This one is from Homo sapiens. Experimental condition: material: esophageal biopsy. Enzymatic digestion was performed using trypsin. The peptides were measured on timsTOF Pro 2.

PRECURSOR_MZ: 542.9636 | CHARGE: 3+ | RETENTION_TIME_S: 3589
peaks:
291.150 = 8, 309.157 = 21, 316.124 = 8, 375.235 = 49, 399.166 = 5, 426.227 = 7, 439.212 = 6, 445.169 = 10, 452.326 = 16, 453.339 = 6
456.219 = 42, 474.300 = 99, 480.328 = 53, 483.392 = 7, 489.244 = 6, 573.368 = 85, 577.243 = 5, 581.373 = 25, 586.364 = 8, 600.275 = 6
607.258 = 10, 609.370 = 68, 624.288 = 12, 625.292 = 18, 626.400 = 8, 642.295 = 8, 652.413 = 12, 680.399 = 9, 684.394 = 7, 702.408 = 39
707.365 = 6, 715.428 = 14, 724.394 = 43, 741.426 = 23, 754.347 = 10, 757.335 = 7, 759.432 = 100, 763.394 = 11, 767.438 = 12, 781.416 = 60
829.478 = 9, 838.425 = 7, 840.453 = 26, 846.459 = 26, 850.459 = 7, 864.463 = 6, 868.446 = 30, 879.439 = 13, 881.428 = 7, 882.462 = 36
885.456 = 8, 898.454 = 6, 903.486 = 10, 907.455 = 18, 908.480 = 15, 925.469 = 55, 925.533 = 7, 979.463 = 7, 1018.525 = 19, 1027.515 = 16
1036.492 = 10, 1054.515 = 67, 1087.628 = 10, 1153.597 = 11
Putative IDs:
#1 RIPIEDGSGEVVLSR	almost certain, 99%
Modified residues: none; Chemical formula: C69H119N21O24; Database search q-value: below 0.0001; Protein: Complement C3 (C3, P01024); Position in protein: 290-304; Species: Homo sapiens; Precursor neutral mass: 1625.869 Da; Residues the ladder does not order: R1-I4, L13-R15
Peak labels: 375.235 (y3), 474.300 (y4), 480.328 (b4), 573.368 (y5), 581.373 (a5), 609.370 (b5), 684.394 (y6-H2O), 702.408 (y6), 707.365 (b6-NH3), 724.394 (b6), 741.426 (y7-H2O), 759.432 (y7), 781.416 (b7), 840.453 (a8), 846.459 (y8), 868.446 (b8), 903.486 (y9), 907.455 (b9-H2O), 925.469 (b9), 1018.525 (y10), 1036.492 (b10-H2O), 1054.515 (b10)